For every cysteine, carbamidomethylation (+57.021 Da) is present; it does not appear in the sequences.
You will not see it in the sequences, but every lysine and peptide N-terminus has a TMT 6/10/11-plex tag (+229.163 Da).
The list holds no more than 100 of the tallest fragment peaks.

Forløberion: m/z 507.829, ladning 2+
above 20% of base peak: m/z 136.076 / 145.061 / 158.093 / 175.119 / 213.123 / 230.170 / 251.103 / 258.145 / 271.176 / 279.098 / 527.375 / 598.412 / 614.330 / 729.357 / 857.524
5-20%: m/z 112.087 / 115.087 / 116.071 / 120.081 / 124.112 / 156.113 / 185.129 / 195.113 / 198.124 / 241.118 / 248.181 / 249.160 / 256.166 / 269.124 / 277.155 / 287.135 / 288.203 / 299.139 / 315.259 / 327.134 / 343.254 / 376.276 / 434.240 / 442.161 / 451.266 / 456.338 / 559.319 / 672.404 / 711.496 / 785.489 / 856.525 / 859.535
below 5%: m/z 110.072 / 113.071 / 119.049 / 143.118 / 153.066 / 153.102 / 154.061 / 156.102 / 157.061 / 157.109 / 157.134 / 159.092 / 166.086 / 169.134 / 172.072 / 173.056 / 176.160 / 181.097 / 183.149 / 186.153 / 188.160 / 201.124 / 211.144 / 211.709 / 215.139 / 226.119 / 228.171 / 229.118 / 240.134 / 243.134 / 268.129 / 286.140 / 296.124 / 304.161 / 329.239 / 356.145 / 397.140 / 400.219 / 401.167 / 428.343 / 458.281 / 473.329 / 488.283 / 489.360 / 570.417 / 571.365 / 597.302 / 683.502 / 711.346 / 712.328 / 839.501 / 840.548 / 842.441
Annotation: {"112.087": "imm. R-NH3", "157.109": "y1-H2O", "158.093": "y1-NH3", "175.119": "y1", "230.170": "whole tag", "256.166": "int. LAA", "287.135": "y2-NH3", "304.161": "y2", "315.259": "a1", "343.254": "b1", "400.219": "y3-NH3", "428.343": "a2", "456.338": "b2", "488.283": "y4", "527.375": "b3", "559.319": "y5", "570.417": "a4", "598.412": "b4", "672.404": "y6", "683.502": "a5", "711.496": "b5"}
Matches:
- LLAALER [near certain]
Mods: only the fixed ones; Chemical formula: C43[13C]4H84N11[15N]O12; Share of listed intensity explained: 32%; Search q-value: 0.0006; Measured neutral mass: 1013.643 Da; Residues whose order the peaks leave open: none

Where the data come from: Derived from Synechococcus elongatus PCC 7942 = FACHB-805. Sample details: strain: PCC 7942. Protein digestion was performed with trypsin. Instrument for these spectra: Q Exactive HF.